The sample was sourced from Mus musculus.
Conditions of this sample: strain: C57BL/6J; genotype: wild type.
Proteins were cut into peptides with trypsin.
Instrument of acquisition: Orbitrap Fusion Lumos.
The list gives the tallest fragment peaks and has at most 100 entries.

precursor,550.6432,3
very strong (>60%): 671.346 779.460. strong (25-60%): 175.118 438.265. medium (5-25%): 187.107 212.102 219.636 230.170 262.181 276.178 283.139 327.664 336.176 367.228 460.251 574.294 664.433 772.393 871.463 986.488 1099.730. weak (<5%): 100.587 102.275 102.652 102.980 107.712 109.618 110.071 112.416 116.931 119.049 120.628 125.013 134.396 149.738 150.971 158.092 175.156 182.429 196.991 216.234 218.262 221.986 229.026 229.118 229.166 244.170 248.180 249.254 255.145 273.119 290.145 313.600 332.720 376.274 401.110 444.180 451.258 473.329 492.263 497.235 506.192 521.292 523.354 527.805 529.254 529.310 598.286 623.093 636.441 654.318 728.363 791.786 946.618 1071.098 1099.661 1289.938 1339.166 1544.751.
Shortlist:
* [TMT6plex]-HALLDVTPNAVDR - 99%
Modified residues: a TMT 6/10/11-plex tag on the N-terminus
Calculated mass: 1648.9100 Da
Share of listed intensity explained: 73%
Bonds covered: 11 of 12
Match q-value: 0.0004
Organism: Mus musculus
Annotated peaks: 175.12: y1, 290.15: y2, 460.25: y4, 574.29: y5, 671.35: y6, 336.18: y6++, 772.39: y7, 871.46: y8, 986.49: y9, 367.23: b1, 438.27: b2, 219.64: b2++, 276.18: b3++, 664.43: b4, 332.72: b4++, 779.46: b5, 158.09: y1-NH3, 273.12: y2-NH3, 654.32: y6-NH3, 327.66: y6-NH3++, 523.35: a3, 636.44: a4, 212.10: int PN, 229.12: int LD, 283.14: int PNA, 497.24: int PNAVD, 110.07: imm. H, 230.17: tag ion